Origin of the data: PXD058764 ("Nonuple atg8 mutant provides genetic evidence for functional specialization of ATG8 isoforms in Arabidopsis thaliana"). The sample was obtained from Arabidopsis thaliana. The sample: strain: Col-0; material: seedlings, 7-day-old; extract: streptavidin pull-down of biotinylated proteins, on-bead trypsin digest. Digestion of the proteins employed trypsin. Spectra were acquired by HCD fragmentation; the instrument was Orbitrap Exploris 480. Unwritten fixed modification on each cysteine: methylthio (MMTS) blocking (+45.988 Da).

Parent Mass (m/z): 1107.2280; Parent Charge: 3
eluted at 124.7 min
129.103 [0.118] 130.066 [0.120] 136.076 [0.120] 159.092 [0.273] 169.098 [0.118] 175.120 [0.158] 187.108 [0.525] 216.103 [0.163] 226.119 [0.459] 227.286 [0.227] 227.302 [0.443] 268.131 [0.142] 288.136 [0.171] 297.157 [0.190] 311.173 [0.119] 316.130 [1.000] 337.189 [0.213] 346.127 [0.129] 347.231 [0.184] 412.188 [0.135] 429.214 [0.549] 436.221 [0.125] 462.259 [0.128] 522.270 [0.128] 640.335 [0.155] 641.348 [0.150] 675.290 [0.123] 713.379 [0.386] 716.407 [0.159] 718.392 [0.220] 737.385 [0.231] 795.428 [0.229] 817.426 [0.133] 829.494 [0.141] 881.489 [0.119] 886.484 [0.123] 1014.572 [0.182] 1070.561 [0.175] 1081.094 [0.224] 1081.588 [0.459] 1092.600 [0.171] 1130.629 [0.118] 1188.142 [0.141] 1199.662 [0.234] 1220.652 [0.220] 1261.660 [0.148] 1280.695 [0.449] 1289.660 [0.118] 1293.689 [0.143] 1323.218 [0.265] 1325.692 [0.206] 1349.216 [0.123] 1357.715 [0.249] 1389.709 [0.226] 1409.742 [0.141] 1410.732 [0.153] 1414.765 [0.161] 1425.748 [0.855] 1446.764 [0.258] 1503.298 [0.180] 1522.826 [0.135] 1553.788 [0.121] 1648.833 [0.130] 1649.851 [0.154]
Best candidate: ESEELSPPSQIVDLLEQPEGGANALNINSLR
Confidence in the match: highly likely, 90%
PTMs: none; Precursor error: +1.3 ppm; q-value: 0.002; Neutral mass: 3318.662 Da
Peak assignments: 175.120 is y1, 346.127 is b3, 429.214 is NINS internal, 640.335 is PSQIVD internal, 675.290 is b6, 713.379 is y14++, 716.407 is y6, 829.494 is y7, 1014.572 is y9, 1199.662 is y12, 1323.218 is y25++, 1357.715 is y26-H2O++, 1414.765 is y27-NH3++, 1425.748 is y14